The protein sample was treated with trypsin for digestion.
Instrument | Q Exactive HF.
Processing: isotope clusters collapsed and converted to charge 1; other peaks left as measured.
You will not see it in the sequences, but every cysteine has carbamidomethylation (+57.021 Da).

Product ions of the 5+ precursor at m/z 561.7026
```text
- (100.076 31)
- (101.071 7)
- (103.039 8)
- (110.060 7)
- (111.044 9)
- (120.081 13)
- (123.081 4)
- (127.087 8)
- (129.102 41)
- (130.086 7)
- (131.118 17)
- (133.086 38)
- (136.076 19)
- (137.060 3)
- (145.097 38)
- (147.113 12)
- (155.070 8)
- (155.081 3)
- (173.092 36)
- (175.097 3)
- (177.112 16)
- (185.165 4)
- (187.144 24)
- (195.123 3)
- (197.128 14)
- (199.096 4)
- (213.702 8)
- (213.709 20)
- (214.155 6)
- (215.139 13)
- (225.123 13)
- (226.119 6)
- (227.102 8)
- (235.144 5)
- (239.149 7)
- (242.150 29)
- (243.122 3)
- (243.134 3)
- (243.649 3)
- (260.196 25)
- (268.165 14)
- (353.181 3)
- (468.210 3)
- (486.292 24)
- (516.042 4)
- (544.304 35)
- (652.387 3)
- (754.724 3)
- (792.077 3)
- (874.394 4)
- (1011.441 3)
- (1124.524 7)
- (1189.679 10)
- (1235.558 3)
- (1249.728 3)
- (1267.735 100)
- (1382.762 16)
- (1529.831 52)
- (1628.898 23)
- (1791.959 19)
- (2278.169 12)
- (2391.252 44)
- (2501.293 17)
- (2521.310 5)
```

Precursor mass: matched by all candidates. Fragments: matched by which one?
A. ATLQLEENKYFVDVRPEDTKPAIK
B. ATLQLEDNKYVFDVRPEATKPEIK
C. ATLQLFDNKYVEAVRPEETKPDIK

The answer is B. Matched b and y ions per candidate: 5 for A, 14 for B and 6 for C.

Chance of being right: 99%
Fragment ions:
101.071	immonium Q
120.081	immonium F
129.102	y1-H2O
130.086	y1-NH3
136.076	immonium Y
145.097	a2
147.113	y1
155.081	b2-H2O
173.092	b2
187.144	internal TL-CO
195.123	y3^2+
197.128	internal TL-H2O
214.155	internal LQ-CO
215.139	internal TL
225.123	internal LE-H2O
227.102	internal PE
239.149	y6^3+
242.150	internal LQ
243.134	internal LE
243.649	y4^2+
260.196	y2
268.165	b3-H2O
486.292	y4
1249.728	y11-H2O
1267.735	y11
1382.762	y12
1529.831	y13
1628.898	y14
1791.959	y15
2278.169	y19
2391.252	y20
2501.293	y21-H2O